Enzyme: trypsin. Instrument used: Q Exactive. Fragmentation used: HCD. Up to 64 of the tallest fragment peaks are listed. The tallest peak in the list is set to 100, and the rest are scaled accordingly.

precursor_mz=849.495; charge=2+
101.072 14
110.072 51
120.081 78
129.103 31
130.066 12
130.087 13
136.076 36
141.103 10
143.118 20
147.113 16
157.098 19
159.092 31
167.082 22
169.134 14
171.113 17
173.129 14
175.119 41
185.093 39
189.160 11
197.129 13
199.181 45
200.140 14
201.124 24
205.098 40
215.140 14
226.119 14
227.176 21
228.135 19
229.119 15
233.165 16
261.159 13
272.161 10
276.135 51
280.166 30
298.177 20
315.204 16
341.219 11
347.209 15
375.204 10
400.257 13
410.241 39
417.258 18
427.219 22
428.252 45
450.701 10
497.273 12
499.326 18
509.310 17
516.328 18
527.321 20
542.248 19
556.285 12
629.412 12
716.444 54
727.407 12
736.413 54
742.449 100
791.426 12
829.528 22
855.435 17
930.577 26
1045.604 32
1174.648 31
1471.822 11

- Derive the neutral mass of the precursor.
  The calculation (m/z − 1.00728) × 2 returns 1696.975 Da.

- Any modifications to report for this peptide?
  Yes, list a diglycine remnant of ubiquitin on K13.

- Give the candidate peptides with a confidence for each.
    ILPSLEDTLSLVK[+114.0429]R - 0.99

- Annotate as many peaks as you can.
  y1 (175.119), a2 (199.181), b2 (227.176), int LPS-H2O (280.166), int LPS (298.177), y2 (417.258), int PSLE (427.219), y3 (516.328), int PSLED (542.248), y4 (629.412), y5 (716.444), y12-H2O^2 (727.407), y12^2 (736.413), y6 (829.528), y7 (930.577), y8 (1045.604), y9 (1174.648), y12 (1471.822)

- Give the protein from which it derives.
  tRNA-dihydrouridine(20) synthase [NAD(P)+]-like (DUS2, Q9NX74), residues 158 to 171.

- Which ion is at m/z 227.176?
  mz=227.176; ion=b2; description=the first 2 residues (IL), charge 1+